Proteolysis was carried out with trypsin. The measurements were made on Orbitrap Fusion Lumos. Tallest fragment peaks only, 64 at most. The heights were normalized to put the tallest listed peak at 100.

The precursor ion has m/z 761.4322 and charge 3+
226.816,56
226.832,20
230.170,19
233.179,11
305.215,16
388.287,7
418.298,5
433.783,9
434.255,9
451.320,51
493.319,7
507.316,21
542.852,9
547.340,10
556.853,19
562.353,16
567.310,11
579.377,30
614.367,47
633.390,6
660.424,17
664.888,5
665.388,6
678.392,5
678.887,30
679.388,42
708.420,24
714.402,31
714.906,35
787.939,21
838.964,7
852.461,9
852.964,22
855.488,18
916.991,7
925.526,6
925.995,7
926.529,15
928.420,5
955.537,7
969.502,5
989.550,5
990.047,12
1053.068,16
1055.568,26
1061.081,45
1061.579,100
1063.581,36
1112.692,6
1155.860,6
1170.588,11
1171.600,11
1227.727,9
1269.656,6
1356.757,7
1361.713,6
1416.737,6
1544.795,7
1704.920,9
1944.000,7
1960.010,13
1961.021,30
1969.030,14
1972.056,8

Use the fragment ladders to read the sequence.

The neutral mass calculated from the precursor m/z 761.4322 and charge 3+ is 2281.275 Da.

y ions, from the C-terminus, starting at water plus a proton (19.018):
y1 451.320: +432.302 = K(+304.21)
y2 579.377: +128.057 = Q
y3 708.420: +129.043 = E
y4 855.488: +147.068 = F
y5 926.529: +71.041 = A
y6 1055.568: +129.039 = E
y7 1170.588: +115.020 = D
y8 1269.656: +99.068 = V
y9 1416.737: +147.081 = F
Between the last y ion and the whole peptide (MH+): 865.55 = a gap that may be E + K(+304.21), after taking off the terminal +304.21 (this step gives no order)

b ladder as read from the N-terminus, with a proton (1.007) as the base:
b1 434.255: +433.248 = E with the terminal +304.21
b 1112.692: +678.437 = an unread stretch
b 1227.727: +115.035 = D
b 1356.757: +129.030 = E

The complement of y 1416.737 lies 432.30 from b 434.255: K(+304.21)

The sequence assigned to this spectrum is (tmtpro)-EK(tmtpro)FVDEAFEQK(tmtpro), and its computed mass is 2281.278 Da.

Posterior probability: 99%
Explained peaks:
451.320: y1
579.377: y2
708.420: y3
855.488: y4
926.529: y5
1055.568: y6
1170.588: y7
1269.656: y8
1416.737: y9
434.255: b1
433.783: b2^2
507.316: b3^2
1112.692: b4
556.853: b4^2
1227.727: b5
614.367: b5^2
1356.757: b6
678.887: b6^2
714.402: b7^2
787.939: b8^2
852.461: b9^2
562.353: y2-NH3
305.215: intact tag
679.388: b6^2 M+1
714.906: b7^2 M+1
1171.600: y7 M+1